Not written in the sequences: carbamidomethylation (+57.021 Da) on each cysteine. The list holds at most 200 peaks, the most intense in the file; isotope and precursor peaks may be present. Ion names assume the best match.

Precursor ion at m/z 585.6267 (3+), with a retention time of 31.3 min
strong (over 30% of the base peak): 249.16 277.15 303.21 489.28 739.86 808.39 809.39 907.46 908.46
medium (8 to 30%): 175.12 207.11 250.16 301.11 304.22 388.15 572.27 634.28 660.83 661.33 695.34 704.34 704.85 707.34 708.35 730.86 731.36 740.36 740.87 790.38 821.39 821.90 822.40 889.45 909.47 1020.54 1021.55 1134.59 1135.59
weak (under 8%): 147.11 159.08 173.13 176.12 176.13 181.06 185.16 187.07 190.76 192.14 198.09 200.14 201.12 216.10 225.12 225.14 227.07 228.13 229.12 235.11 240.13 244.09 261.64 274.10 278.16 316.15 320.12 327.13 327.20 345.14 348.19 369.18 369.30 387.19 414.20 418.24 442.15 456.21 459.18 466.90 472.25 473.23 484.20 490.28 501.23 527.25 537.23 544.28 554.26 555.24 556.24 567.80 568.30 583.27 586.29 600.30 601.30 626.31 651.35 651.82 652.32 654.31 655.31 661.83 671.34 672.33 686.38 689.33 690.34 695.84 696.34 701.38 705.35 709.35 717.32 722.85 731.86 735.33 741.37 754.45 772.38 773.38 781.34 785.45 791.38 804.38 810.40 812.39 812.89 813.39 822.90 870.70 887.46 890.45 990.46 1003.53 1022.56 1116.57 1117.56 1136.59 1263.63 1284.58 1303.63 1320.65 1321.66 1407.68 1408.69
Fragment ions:
y1	175.12
y2	303.21
y3	418.24
y4	489.28
y5	707.34
y6	808.39
y7	907.46
y8	1020.54
y9	1134.59
y9 2+	567.80
y10	1263.63
y11	1320.65
y11 2+	660.83
y12	1407.68
y12 2+	704.34
y13 2+	739.86
y14 2+	821.39
b2	277.15
b3	348.19
b7	735.33
y4-NH3	472.25
y5-H2O	689.33
y6-H2O	790.38
y7-H2O	889.45
y9-H2O	1116.57
y9-NH3	1117.56
y11-NH3	1303.63
y11-H2O 2+	651.82
y12-H2O 2+	695.34
y13-H2O 2+	730.86
y14-H2O 2+	812.39
b7-H2O	717.32
a2	249.16
internal AS	159.08
internal VT-CO	173.13
internal GE	187.07
internal ASG-H2O	198.09
internal NL-CO	200.14
internal VT	201.12
internal YA-CO	207.11
internal ASG	216.10
internal NL	228.13
internal YA	235.11
internal EN	244.09
internal SGE	274.10
internal GEN	301.11
internal TW[Dioxidation]	320.12
internal NLV	327.20
internal ASGE	345.14
internal SGEN	388.15
internal GENL	414.20
y1 13C	176.12
a2 13C	250.16
b2 13C	278.16
y2 13C	304.22
y4 13C	490.28
y9 2+ 13C	568.30
y11 2+ 13C	661.33
y11 2+ 13C2	661.83
y5-H2O 13C	690.34
y12-H2O 2+ 13C	695.84
y12-H2O 2+ 13C2	696.34
y12 2+ 13C	704.85
y12 2+ 13C2	705.35
y5 13C	708.35
y5 13C2	709.35
y13-H2O 2+ 13C	731.36
y13-H2O 2+ 13C2	731.86
y13 2+ 13C	740.36
y13 2+ 13C2	740.87
y13 2+ 13C3	741.37
y6 13C	809.39
y6 13C2	810.40
y14-H2O 2+ 13C	812.89
y14-H2O 2+ 13C2	813.39
y14 2+ 13C	821.90
y14 2+ 13C2	822.40
y14 2+ 13C3	822.90
y7-H2O 13C	890.45
y7 13C	908.46
y7 13C2	909.47
y8 13C	1021.55
y8 13C2	1022.56
y9 13C	1135.59
y9 13C2	1136.59
y11 13C	1321.66
y12 13C	1408.69
Sequence: IYASGENLVTW[Dioxidation]ADKR
Estimated confidence: fairly confident
Also possible: none close
Molecular formula: C77H119N21O26 | Theoretical neutral mass: 1753.8635 Da | Precursor error: -3.0 ppm | Protein: SusC-like TonB-dependent receptor (Fjoh_4814, A5FAF5) | Order not shown by the fragments: none

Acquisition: Biological source: Flavobacterium johnsoniae UW101. The sample: strain: UW101; extract: SDS-PAGE gel bands, trypsin digest. Enzymatic digestion was performed using trypsin. The mass spectrometer was Orbitrap Fusion Lumos.